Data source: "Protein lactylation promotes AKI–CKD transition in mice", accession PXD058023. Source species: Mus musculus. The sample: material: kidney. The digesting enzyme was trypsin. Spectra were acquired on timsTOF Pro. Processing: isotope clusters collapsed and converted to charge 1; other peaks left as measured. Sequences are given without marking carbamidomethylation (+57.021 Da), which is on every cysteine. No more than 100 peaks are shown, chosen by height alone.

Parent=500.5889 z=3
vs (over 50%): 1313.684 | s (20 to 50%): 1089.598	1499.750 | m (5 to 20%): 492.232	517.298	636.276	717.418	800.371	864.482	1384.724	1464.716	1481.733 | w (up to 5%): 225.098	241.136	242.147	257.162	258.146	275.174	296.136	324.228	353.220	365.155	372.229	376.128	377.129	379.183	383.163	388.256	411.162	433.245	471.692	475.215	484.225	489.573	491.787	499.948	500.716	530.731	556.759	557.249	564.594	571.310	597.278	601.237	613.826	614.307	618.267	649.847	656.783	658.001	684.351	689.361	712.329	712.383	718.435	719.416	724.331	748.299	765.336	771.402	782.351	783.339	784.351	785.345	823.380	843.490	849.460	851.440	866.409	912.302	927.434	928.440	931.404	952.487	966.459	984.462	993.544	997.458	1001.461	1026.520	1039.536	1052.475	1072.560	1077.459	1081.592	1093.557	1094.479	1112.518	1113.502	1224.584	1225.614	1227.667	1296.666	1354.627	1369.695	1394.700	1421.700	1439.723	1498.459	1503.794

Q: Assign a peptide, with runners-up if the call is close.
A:
1. DASHPQFK[Lactyl]EIQK - 0.90

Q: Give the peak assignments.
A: y2 (275.17), y3 (388.26), y4 (517.30), y5 (717.42), y6 (864.48), y8 (1089.60), y9²⁺ (613.83), y10 (1313.68), y11 (1384.72), b4 (411.16), b6 (636.28), b7 (783.34), b8²⁺ (492.23), b9 (1112.52), b9²⁺ (556.76), y2-H2O (257.16), y2-NH3 (258.15), y8-NH3 (1072.56), y10-NH3 (1296.67), y11-NH3²⁺ (684.35), b6-H2O (618.27), b7-H2O (765.34), b7-H2O²⁺ (383.16), b9-H2O (1094.48), precursor (1499.75), int(SH) (225.10), int(ASH) (296.14), int(K[Lactyl]EIQ) (571.31)

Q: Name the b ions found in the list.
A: b4, b6, b7, b8 and b9.

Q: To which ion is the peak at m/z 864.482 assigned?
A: m/z 864.482 is assigned as y6, that is, the last 6 residues (FKEIQK), charge 1+.

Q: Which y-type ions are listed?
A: y2, y3, y4, y5, y6, y8, y9, y10 and y11.

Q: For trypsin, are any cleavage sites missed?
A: None.